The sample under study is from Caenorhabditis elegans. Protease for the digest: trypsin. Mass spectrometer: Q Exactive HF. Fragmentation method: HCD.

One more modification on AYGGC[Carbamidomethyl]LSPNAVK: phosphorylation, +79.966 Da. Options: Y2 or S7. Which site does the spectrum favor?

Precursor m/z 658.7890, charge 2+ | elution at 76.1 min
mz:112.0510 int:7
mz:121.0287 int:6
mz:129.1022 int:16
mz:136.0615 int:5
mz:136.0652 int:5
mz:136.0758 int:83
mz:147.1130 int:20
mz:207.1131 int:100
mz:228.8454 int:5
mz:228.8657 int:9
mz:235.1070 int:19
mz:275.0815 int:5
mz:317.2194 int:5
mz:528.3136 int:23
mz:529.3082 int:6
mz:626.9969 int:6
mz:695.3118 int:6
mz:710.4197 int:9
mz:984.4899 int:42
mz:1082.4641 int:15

The peptide is AYGGC[Carbamidomethyl]LS[Phospho]PNAVK, with the modification on S7. Ion evidence (b_2 at 235.1070, y_6 at 695.3118 and y_10 at 1082.4641) fits S7, not Y2.

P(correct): 0.99
Identified fragments:
m/z 147.1130: y_1
m/z 317.2194: y_3
m/z 528.3136: y_5
m/z 695.3118: y_6
m/z 1082.4641: y_10
m/z 235.1070: b_2
m/z 129.1022: y_1-H2O
m/z 710.4197: y_7-H3PO4
m/z 984.4899: y_10-H3PO4
m/z 207.1131: a_2
m/z 275.0815: GGC[Carbamidomethyl] internal
m/z 136.0758: imm Y